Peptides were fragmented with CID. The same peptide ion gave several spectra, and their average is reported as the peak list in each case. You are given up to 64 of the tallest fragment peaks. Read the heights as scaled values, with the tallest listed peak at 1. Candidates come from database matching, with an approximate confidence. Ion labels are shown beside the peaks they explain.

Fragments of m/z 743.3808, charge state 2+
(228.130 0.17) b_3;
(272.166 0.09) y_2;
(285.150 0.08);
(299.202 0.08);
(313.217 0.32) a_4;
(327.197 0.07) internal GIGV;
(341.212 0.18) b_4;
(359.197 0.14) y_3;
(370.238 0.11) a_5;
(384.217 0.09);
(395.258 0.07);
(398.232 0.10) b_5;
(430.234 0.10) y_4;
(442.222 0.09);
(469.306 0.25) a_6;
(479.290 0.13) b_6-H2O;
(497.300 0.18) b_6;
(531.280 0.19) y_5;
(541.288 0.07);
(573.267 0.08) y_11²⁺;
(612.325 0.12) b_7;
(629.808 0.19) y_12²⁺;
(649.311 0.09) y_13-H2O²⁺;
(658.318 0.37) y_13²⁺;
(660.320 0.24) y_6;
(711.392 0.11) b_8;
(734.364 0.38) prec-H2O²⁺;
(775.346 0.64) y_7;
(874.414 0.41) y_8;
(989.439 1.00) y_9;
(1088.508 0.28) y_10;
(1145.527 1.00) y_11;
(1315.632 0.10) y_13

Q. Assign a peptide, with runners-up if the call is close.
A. GIGIGVDVDETASPR
Match probability: 99%
Other possibilities: -